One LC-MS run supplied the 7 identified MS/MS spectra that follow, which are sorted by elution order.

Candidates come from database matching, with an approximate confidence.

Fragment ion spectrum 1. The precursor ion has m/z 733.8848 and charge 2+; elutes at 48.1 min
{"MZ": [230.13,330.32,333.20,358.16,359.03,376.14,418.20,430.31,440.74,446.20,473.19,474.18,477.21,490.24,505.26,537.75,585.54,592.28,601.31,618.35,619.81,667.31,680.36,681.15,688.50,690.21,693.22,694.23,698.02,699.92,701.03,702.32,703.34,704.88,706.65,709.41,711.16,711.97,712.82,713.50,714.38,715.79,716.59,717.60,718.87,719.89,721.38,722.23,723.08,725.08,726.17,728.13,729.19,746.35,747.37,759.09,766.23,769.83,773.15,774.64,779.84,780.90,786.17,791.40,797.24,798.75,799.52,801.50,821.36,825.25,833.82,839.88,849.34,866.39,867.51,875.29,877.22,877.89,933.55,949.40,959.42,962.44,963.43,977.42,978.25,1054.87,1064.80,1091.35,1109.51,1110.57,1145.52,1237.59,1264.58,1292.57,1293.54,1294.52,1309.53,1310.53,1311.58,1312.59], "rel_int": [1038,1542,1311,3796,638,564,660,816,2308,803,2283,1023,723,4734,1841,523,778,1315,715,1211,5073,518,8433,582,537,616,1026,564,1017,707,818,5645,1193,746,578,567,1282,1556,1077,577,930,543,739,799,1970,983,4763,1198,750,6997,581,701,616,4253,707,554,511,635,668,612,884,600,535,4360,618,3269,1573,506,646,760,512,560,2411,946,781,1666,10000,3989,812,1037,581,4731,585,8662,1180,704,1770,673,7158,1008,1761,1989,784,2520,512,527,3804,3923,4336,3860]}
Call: [TMT6plex]-QFSEQQPAFR
Estimated confidence: 99%
Modified residues: a TMT 6/10/11-plex tag on the N-terminus
Protein: Volume-regulated anion channel subunit LRRC8C (LRRC8C, Q8TDW0)
Assignments: [(490.24, "y4"), (618.35, "y5"), (746.35, "y6"), (875.29, "y7"), (962.44, "y8"), (1109.51, "y9"), (358.16, "b1"), (505.26, "b2"), (592.28, "b3"), (721.38, "b4"), (849.34, "b5"), (977.42, "b6"), (1145.52, "b8"), (1292.57, "b9"), (376.14, "y3-NH3"), (473.19, "y4-NH3"), (601.31, "y5-NH3"), (959.42, "b6-H2O"), (330.32, "a1"), (477.21, "a2"), (821.36, "a5"), (1264.58, "a9"), (725.08, "p-H2O²⁺"), (359.03, "b1 M+1"), (722.23, "b4 M+1"), (747.37, "y6 M+1"), (963.43, "y8 M+1"), (978.25, "b6 M+1"), (1110.57, "y9 M+1"), (1293.54, "b9 M+1")]

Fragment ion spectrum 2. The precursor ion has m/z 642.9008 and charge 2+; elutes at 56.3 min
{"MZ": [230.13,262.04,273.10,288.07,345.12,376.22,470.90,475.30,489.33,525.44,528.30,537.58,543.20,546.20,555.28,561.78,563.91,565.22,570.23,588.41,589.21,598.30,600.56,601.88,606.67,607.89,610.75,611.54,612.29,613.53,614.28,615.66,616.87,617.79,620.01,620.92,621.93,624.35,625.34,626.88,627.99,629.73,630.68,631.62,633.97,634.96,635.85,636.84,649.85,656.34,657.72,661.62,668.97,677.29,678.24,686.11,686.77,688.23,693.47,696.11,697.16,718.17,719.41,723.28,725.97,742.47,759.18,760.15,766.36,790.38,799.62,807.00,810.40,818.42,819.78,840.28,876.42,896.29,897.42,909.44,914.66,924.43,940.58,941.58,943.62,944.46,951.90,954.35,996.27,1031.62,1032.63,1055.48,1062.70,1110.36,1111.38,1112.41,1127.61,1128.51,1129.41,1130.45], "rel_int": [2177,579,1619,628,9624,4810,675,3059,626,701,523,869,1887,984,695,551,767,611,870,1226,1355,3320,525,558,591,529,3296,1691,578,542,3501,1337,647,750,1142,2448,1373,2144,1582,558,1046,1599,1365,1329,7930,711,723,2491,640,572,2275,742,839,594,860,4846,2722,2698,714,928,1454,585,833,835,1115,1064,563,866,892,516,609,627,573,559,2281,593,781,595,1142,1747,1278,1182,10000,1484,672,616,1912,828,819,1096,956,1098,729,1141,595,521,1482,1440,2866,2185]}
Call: [TMT6plex]-DPTVPAVK[TMT6plex]
Estimated confidence: 90%
Modified residues: a TMT 6/10/11-plex tag on the N-terminus and a TMT 6/10/11-plex tag on K8
Protein: Nesprin-2 (SYNE2, Q8WXH0)
Assignments: [(376.22, "y1"), (475.30, "y2"), (546.20, "y3"), (742.47, "y5"), (940.58, "y7"), (470.90, "y7²⁺"), (345.12, "b1"), (543.20, "b3"), (810.40, "b6"), (909.44, "b7"), (528.30, "y3-H2O"), (624.35, "b4-H2O"), (633.97, "p-H2O²⁺"), (941.58, "y7 M+1")]

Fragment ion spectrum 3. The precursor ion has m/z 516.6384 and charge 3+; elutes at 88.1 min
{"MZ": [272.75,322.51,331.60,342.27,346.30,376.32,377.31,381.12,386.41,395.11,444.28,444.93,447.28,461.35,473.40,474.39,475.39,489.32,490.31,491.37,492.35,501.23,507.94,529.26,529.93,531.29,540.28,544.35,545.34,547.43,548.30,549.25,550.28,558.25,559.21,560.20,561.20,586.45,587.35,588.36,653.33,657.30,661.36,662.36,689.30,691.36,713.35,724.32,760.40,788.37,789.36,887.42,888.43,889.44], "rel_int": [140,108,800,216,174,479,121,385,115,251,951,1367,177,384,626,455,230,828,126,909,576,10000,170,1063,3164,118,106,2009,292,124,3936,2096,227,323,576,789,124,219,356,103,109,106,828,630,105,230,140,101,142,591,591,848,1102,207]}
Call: [TMT6plex]-SIGDSVVIGDK[TMT6plex]
Estimated confidence: 99%
Modified residues: a TMT 6/10/11-plex tag on the N-terminus and a TMT 6/10/11-plex tag on K11
Protein: Inositol 1,4,5-trisphosphate-gated calcium channel ITPR1 (ITPR1, Q14643)
Assignments: [(376.32, "y1"), (491.37, "y2"), (548.30, "y3"), (661.36, "y4"), (760.40, "y5"), (689.30, "b5"), (788.37, "b6"), (887.42, "b7"), (444.28, "b7²⁺"), (501.23, "b8²⁺"), (529.26, "b9²⁺"), (377.31, "y1 M+1")]

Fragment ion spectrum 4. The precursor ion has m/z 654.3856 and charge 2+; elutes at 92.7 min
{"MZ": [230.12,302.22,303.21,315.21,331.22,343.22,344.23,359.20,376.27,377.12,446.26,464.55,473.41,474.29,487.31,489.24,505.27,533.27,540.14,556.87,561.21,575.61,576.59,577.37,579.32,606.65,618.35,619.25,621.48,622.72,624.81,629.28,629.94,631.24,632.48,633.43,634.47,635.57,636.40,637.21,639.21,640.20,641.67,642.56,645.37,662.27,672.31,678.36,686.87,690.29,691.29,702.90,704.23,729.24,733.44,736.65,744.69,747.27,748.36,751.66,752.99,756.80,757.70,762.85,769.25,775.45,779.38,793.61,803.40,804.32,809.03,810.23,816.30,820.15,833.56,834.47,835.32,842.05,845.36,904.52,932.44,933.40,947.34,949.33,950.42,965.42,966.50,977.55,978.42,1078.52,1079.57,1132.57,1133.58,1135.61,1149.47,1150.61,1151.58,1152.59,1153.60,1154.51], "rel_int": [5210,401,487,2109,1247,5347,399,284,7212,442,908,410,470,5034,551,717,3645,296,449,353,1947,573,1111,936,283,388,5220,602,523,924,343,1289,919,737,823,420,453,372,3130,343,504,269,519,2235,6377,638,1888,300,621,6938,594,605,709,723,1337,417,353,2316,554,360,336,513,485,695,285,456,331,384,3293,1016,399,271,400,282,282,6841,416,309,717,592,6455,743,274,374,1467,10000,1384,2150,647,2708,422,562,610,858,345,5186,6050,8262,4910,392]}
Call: [TMT6plex]-LMSELEK[TMT6plex]
Estimated confidence: 99%
Modified residues: a TMT 6/10/11-plex tag on the N-terminus and a TMT 6/10/11-plex tag on K7
Protein: Spectrin alpha chain, erythrocytic 1 (SPTA1, P02549)
Assignments: [(376.27, "y1"), (505.27, "y2"), (618.35, "y3"), (747.27, "y4"), (834.47, "y5"), (965.42, "y6"), (343.22, "b1"), (474.29, "b2"), (561.21, "b3"), (690.29, "b4"), (803.40, "b5"), (932.44, "b6"), (359.20, "y1-NH3"), (487.31, "y2-H2O"), (672.31, "b4-H2O"), (315.21, "a1"), (446.26, "a2"), (533.27, "a3"), (775.45, "a5"), (645.37, "p-H2O²⁺"), (377.12, "y1 M+1"), (619.25, "y3 M+1"), (691.29, "b4 M+1"), (748.36, "y4 M+1"), (804.32, "b5 M+1"), (835.32, "y5 M+1"), (933.40, "b6 M+1"), (966.50, "y6 M+1")]

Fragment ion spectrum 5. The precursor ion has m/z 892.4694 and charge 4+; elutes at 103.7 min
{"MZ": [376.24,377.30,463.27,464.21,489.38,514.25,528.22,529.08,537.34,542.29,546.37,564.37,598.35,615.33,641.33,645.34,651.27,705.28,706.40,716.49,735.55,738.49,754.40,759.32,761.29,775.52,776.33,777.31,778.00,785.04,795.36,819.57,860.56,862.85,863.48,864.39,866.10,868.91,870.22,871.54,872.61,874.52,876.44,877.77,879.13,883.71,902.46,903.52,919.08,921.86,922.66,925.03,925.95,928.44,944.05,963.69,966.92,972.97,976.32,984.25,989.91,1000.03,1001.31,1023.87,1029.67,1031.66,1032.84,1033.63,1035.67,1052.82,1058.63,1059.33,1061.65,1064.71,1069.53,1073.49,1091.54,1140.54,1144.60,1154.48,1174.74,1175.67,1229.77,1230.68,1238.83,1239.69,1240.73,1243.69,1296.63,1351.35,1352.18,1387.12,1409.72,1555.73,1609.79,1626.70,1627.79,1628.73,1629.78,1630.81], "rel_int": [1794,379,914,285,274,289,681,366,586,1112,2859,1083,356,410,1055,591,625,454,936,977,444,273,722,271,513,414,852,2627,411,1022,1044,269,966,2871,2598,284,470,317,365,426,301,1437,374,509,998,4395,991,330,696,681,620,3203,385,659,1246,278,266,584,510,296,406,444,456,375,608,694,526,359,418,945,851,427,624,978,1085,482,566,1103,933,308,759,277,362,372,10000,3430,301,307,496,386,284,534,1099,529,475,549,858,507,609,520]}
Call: [TMT6plex]-IQVMVQPSEDIVRPENGPEQPQAGSSTSK[TMT6plex]
Estimated confidence: 99%
Modified residues: a TMT 6/10/11-plex tag on the N-terminus and a TMT 6/10/11-plex tag on K29
Protein: Sodium- and chloride-dependent GABA transporter 1 (SLC6A1, P30531)
Assignments: [(376.24, "y1"), (463.27, "y2"), (564.37, "y3"), (651.27, "y4"), (738.49, "y5"), (795.36, "y6"), (1091.54, "y9"), (776.33, "y20³⁺"), (928.44, "b6"), (785.04, "b12²⁺"), (862.85, "b13²⁺"), (1061.65, "b17²⁺"), (1174.74, "b19²⁺"), (1238.83, "b20²⁺"), (1351.35, "b22²⁺"), (777.31, "y6-H2O"), (902.46, "b14-H2O²⁺"), (1052.82, "b17-H2O²⁺"), (542.29, "a3"), (546.37, "y9²⁺ or y3-H2O"), (377.30, "y1 M+1"), (464.21, "y2 M+1")]

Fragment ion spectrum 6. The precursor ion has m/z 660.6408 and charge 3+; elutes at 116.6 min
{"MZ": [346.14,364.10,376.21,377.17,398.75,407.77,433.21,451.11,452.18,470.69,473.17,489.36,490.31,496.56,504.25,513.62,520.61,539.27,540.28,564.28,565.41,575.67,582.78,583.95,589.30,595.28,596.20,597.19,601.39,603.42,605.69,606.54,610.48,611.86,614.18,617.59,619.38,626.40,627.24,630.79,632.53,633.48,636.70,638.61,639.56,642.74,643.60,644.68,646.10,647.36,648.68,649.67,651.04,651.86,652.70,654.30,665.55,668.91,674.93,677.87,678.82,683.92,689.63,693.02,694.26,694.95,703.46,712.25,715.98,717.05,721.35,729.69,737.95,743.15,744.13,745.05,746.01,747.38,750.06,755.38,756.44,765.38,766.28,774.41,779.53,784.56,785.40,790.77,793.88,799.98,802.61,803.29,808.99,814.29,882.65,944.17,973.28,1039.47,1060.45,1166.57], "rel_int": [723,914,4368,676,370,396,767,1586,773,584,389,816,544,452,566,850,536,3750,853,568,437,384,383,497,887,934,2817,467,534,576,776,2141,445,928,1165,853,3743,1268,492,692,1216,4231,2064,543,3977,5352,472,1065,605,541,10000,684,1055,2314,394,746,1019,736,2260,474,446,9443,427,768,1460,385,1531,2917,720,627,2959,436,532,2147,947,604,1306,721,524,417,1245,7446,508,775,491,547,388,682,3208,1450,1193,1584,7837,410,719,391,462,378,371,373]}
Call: [Acetyl]-SSFSYEPYYSTSYK[TMT6plex]
Estimated confidence: 99%
Modified residues: acetylation on the N-terminus and a TMT 6/10/11-plex tag on K14
Protein: Neurofilament light polypeptide (NEFL, P07196)
Assignments: [(376.21, "y1"), (539.27, "y2"), (626.40, "y3"), (814.29, "y5"), (489.36, "y6²⁺"), (619.38, "y8²⁺"), (683.92, "y9²⁺"), (765.38, "y10²⁺"), (808.99, "y11²⁺"), (364.10, "b3"), (451.11, "b4"), (614.18, "b5"), (743.15, "b6"), (721.35, "b12²⁺"), (803.29, "b13²⁺"), (674.93, "y9-H2O²⁺"), (756.44, "y10-H2O²⁺"), (799.98, "y11-H2O²⁺"), (596.20, "b5-H2O"), (712.25, "b12-H2O²⁺"), (793.88, "b13-H2O²⁺"), (377.17, "y1 M+1"), (540.28, "y2 M+1"), (597.19, "b5-H2O M+1"), (744.13, "b6 M+1")]

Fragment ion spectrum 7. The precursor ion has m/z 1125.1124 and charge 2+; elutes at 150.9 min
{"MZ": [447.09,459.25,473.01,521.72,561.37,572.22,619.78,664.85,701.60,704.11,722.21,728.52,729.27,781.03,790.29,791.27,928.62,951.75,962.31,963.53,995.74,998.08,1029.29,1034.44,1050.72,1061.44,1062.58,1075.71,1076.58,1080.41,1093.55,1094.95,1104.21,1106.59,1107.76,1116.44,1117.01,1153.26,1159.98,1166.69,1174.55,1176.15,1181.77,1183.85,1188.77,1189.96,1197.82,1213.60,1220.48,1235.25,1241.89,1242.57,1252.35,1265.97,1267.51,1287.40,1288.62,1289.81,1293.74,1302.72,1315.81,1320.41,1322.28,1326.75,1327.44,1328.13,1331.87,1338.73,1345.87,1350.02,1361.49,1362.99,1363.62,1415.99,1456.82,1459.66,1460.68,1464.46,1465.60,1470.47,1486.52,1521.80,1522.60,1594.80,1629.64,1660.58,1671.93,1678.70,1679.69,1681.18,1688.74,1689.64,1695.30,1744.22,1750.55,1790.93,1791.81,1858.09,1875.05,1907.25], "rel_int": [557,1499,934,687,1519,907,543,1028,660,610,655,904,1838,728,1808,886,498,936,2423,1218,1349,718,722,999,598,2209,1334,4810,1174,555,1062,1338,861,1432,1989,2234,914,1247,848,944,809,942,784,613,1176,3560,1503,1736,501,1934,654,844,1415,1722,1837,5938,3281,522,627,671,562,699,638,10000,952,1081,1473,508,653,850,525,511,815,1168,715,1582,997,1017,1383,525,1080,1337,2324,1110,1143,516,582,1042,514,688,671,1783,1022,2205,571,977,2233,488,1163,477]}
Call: [TMT6plex]-NDLGVGYLLIGDNDNAK[TMT6plex]
Estimated confidence: 99%
Modified residues: a TMT 6/10/11-plex tag on the N-terminus and a TMT 6/10/11-plex tag on K17
Protein: Aspartyl/asparaginyl beta-hydroxylase (ASPH, Q12797)
Assignments: [(447.09, "y2"), (561.37, "y3"), (790.29, "y5"), (962.31, "y7"), (1075.71, "y8"), (1464.46, "y11"), (1521.80, "y12"), (1790.93, "y15"), (459.25, "b2"), (572.22, "b3"), (728.52, "b5"), (1061.44, "b8"), (1174.55, "b9"), (1287.40, "b10"), (1459.66, "b12"), (1688.74, "b14"), (1326.75, "b11-H2O"), (791.27, "y5 M+1"), (1062.58, "b8 M+1"), (1076.58, "y8 M+1"), (1460.68, "b12 M+1")]

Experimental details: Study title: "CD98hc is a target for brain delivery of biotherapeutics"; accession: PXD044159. The sample was taken from Homo sapiens. Digestion of the proteins employed trypsin. The instrument in this experiment was Orbitrap Fusion; ions were fragmented by CID. Fragment masses are of low resolution, good to about 0.5 m/z.